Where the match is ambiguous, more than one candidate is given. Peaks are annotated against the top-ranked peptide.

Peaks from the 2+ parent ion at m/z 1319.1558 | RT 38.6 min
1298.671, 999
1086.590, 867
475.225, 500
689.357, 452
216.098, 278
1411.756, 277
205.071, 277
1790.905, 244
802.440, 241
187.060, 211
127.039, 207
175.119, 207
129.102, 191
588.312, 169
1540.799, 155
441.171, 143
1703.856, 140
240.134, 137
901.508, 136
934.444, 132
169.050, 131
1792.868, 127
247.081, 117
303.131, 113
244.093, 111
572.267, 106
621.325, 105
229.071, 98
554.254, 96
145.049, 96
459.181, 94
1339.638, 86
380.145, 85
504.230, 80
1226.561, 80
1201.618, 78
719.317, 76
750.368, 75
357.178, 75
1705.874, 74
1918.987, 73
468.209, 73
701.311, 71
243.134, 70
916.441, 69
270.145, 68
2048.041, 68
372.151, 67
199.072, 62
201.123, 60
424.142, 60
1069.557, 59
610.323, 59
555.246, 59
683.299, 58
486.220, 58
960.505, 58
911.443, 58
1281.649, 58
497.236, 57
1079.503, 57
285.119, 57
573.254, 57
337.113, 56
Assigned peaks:
ion	m/z
y1	175.119
y4	475.225
y5	588.312
y6	689.357
y7	802.440
y8	901.508
y10	1086.590
y11	1201.618
y12	1298.671
y13	1411.756
y14	1540.799
y15	1703.856
y16	1790.905
y17	1918.987
y18	2048.041
b2	216.098
b3	303.131
b7	719.317
b9	934.444
b11	1226.561
b12	1339.638
y10-NH3	1069.557
y12-NH3	1281.649
b2-NH3	199.072
b3-H2O	285.119
b4-H2O	372.151
b5-H2O	459.181
b6-H2O	572.267
b6-NH3	573.254
b7-H2O	701.311
b9-H2O	916.441
b10-H2O	1079.503
SL internal	201.123
LE internal	243.134
NE internal	244.093
SYE internal	380.145
PDGQV internal	497.236
PDGQVI internal	610.323
Call: SQSSSLEKSYELPDGQVITIGNER (99%)
Modifications: none | Calculated monoisotopic mass: 2636.2930 Da | Error: +1.6 ppm | Matched intensity: 70% | Bond coverage: 17 of 23 | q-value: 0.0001 | Precursor neutral mass: 2636.297 Da | Termini: one end was not made by the enzyme

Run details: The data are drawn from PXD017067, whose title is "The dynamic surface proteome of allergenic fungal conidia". Live conidia washed in ammonium bicarbonate, shaved with trypsin for 5 min, filtered and dried; secreted proteins purified by C4 SPE and digested. Nano-RSLC C18 reversed-phase, Q Exactive Plus/HF, positive mode, Top10 DDA with HCD. The sample: organism: Alternaria alternata; material: resting conidia. The digest was prepared with trypsin.